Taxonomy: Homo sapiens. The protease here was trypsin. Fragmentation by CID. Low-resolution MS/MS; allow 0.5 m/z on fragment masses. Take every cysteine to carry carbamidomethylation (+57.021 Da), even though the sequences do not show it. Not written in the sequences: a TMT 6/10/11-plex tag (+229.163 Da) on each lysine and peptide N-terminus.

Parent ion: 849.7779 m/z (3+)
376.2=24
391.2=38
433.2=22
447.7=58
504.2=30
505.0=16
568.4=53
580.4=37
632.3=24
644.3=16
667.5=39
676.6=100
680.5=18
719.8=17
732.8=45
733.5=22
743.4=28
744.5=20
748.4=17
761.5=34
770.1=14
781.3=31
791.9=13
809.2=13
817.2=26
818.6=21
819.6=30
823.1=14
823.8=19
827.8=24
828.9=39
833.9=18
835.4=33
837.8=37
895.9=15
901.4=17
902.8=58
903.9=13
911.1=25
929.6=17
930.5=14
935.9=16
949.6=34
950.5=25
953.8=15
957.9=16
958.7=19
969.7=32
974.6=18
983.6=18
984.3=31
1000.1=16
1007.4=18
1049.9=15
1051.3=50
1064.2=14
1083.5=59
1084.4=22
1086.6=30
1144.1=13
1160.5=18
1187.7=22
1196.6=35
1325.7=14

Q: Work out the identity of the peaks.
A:
y4 504.2
y6 748.4
y7 911.1
y9 1083.5
y10 1196.6
y11 1325.7
y14 2+ 827.8
b4 644.3
b5 781.3
b5 2+ 391.2
b6 2+ 447.7
b8 2+ 568.4
b10 2+ 676.6
b11 2+ 732.8
b12 2+ 761.5
b15 2+ 957.9
b10-H2O 2+ 667.5
b17-H2O 2+ 1064.2
y9 13C 1084.4

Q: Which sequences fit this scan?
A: LLTSHLLQSEIGDYDETLDR, probability 99%